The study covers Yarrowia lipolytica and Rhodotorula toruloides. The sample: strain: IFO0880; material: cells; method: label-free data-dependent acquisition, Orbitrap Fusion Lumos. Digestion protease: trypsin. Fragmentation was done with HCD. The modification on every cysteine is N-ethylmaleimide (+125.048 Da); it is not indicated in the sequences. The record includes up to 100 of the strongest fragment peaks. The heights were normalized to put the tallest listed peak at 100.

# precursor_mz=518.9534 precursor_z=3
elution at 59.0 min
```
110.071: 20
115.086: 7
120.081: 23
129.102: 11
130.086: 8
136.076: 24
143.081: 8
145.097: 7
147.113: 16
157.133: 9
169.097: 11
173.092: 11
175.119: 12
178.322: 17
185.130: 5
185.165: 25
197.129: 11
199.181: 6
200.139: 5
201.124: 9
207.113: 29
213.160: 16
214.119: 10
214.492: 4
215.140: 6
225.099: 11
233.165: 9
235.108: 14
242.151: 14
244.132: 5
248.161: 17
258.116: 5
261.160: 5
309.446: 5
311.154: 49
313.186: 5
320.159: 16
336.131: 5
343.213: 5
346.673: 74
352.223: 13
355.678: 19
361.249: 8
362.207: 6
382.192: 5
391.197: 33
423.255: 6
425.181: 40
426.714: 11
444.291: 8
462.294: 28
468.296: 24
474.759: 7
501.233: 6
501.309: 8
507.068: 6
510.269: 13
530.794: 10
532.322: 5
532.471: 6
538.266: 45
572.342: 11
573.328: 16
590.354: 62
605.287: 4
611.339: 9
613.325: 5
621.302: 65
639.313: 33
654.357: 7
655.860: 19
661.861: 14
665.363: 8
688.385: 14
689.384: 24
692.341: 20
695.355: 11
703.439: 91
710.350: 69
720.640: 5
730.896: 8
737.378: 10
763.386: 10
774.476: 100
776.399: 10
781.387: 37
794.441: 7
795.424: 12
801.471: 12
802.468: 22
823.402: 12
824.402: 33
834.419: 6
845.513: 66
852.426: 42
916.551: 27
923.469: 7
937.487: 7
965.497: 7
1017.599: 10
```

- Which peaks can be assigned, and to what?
  imm H 110.071, internal AA-CO 115.086, y1-H2O 129.102, y1-NH3 130.086, internal AA 143.081, internal TA-CO 145.097, y1 147.113, internal AI-CO 157.133, internal TA 173.092, internal AI 185.130, internal IT-H2O 197.129, internal AAA 214.119, internal IT 215.140, b2 225.099, internal LQ 242.151, internal TAA 244.132, y2 248.161, b6-H2O^2 311.154, internal ALQ 313.186, b6^2 320.159, b3-H2O 336.131, b7-H2O^2 346.673, y6^2 352.223, b7^2 355.678, y3 361.249, b8-H2O^2 382.192, b8^2 391.197, b4 425.181, b9^2 426.714, y4 462.294, a5 510.269, b5 538.266, y5-H2O 572.342, y5-NH3 573.328, y5 590.354, b6-H2O 621.302, b6 639.313, b13^2 654.357, b7-H2O 692.341, y6 703.439, b7 710.350, y7 774.476, b8 781.387, b9-H2O 834.419, y8 845.513, b9 852.426, y9 916.551, y10 1017.599

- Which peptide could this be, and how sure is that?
  HSEAITAAALQTLTK
Posterior probability: 0.99

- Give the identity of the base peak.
  For m/z 774.476, the assignment is y7: the last 7 residues (ALQTLTK), charge 1+.

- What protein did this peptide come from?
  Cohesin-associated protein Pds5 (AAT19DRAFT_9437, A0A2T0A261, Rhodotorula toruloides), residues 898 to 912; it is shared, with other genes numbering 2.

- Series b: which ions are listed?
  b2, b4, b5, b6, b7, b8, b9 and b13.